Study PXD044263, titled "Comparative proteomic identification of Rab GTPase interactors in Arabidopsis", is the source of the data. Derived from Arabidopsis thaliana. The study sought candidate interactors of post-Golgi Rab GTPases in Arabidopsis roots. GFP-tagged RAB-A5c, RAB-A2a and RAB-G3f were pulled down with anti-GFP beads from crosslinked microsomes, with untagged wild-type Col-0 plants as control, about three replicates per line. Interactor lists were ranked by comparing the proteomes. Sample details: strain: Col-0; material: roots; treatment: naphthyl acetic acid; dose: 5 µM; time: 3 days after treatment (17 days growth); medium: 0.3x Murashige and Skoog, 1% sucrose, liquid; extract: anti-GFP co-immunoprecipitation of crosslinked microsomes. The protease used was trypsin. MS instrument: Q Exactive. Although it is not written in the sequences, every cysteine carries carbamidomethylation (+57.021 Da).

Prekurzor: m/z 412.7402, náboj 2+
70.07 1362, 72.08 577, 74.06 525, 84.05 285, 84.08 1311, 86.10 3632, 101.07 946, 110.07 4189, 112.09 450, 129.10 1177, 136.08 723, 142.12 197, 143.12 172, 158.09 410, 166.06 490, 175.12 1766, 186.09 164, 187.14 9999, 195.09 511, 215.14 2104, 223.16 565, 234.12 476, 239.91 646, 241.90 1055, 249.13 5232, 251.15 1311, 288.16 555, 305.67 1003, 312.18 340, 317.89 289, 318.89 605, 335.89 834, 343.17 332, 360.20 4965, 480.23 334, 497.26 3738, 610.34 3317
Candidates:
1. TILHGGAR: confident
Modified residues: none
Calculated mass: 823.4664 Da
Precursor error: -0.7 ppm
Intensity explained: 79%
Cleavages seen: 4 of 7
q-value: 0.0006
Measured neutral mass: 823.466 Da
Order not shown by the fragments: T1-I2, G5-A7
What each peak is:
70.07 1362 "n/a", 72.08 577 "n/a", 74.06 525 "a1", 84.05 285 "n/a", 84.08 1311 "n/a", 86.10 3632 "imm. L/I", 101.07 946 "n/a", 110.07 4189 "imm. H", 112.09 450 "imm. R-NH3", 129.10 1177 "n/a", 136.08 723 "n/a", 142.12 197 "n/a", 143.12 172 "n/a", 158.09 410 "y1-NH3", 166.06 490 "n/a", 175.12 1766 "y1", 186.09 164 "int. GGA", 187.14 9999 "a2", 195.09 511 "int. HG", 215.14 2104 "b2", 223.16 565 "int. LH-CO", 234.12 476 "n/a", 239.91 646 "n/a", 241.90 1055 "n/a", 249.13 5232 "y5++", 251.15 1311 "int. LH", 288.16 555 "n/a", 305.67 1003 "y6++", 312.18 340 "n/a", 317.89 289 "n/a", 318.89 605 "n/a", 335.89 834 "n/a", 343.17 332 "y4-NH3", 360.20 4965 "y4", 480.23 334 "y5-NH3", 497.26 3738 "y5", 610.34 3317 "y6"